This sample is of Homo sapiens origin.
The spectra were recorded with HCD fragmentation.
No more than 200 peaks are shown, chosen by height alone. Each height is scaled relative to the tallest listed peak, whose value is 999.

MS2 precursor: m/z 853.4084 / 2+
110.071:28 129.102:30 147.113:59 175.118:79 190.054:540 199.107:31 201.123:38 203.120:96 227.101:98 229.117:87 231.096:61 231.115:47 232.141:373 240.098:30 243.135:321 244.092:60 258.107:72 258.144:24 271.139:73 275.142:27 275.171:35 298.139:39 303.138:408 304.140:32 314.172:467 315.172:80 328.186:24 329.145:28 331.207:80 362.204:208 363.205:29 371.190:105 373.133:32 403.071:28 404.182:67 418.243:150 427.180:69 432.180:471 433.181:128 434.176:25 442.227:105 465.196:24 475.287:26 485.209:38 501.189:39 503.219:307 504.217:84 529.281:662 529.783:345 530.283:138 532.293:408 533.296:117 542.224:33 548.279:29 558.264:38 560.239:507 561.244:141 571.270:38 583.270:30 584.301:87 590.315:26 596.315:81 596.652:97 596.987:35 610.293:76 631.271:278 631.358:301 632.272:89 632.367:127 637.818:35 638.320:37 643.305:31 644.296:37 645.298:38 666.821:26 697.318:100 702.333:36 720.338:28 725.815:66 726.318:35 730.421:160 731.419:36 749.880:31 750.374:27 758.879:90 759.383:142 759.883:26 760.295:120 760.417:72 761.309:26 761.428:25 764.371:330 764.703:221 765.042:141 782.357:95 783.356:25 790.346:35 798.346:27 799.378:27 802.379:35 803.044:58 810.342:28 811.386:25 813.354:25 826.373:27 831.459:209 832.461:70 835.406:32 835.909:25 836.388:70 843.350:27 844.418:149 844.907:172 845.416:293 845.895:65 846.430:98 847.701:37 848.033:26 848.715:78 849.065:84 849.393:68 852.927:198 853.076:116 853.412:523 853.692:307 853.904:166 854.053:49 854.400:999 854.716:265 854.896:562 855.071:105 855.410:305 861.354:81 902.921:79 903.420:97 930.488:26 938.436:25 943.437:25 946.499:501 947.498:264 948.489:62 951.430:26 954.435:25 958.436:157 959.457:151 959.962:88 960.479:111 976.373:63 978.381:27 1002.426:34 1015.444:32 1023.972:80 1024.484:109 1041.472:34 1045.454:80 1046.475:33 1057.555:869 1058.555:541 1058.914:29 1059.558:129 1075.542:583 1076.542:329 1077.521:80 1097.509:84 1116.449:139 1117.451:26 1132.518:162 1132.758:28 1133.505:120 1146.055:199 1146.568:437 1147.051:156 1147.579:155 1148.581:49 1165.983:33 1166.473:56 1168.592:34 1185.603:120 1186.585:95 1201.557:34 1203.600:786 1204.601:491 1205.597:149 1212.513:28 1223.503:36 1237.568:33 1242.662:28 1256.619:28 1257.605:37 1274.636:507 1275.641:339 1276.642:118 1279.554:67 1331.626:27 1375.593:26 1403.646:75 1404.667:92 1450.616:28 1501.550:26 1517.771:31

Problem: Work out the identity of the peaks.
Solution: y1 = 175.118 | y2 = 232.141 | y3 = 331.207 | y4 = 418.243 | y5 = 532.293 | y6 = 631.358 | y7 = 730.421 | y9 = 946.499 | y10 = 1075.542 | y11 = 1146.568 | y12 = 1203.600 | y13 = 1274.636 | y13(2+) = 637.818 | y14(2+) = 702.333 | y15(2+) = 758.879 | b1 = 190.054 | b2 = 303.138 | b3 = 432.180 | b4 = 503.219 | b5 = 560.239 | b6 = 631.271 | b8 = 861.354 | b13 = 1375.593 | y12-18 = 1185.603 | y12-17 = 1186.585 | y13-18 = 1256.619 | y13-17 = 1257.605 | y15-18(2+) = 749.880 | b4-18 = 485.209 | b5-18 = 542.224 | b8-18 = 843.350 | a2 = 275.142 | a3 = 404.182 | p-18(2+) = 844.418 | p-17(2+) = 844.907 | p(2+) = 853.412 | internal ET = 231.096 | internal EAG-18 = 240.098 | internal LE = 243.135 | internal EAG = 258.107 | internal LEA = 314.172 | internal EAGA = 329.145 | internal LEAG = 371.190 | b2 M+1 = 304.140 | internal LEA M+1 = 315.172 | b3 M+1 = 433.181 | y5 M+1 = 533.296 | b5 M+1 = 561.244 | b6 M+1 = 632.272 | y6 M+1 = 632.367 | y13(2+) M+1 = 638.320 | y7 M+1 = 731.419 | y15(2+) M+1 = 759.383 | y15(2+) M+2 = 759.883 | p-17(2+) M+1 = 845.416 | y9 M+1 = 947.498 | y10 M+1 = 1076.542 | y11 M+1 = 1147.579 | y11 M+2 = 1148.581 | y12 M+1 = 1204.601 | y12 M+2 = 1205.597 | y13 M+1 = 1275.641 | y13 M+2 = 1276.642

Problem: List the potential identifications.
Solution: (+42.01)-M(+15.99)LEAGAETDVVNSVGR [0.99]

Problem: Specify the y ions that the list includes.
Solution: y1, y2, y3, y4, y5, y6, y7, y9, y10, y11, y12, y13, y14 and y15.

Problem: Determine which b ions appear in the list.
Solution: b1, b2, b3, b4, b5, b6, b8 and b13.

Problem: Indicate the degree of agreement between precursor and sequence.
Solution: Computed m/z 853.4067, giving +2.0 ppm error.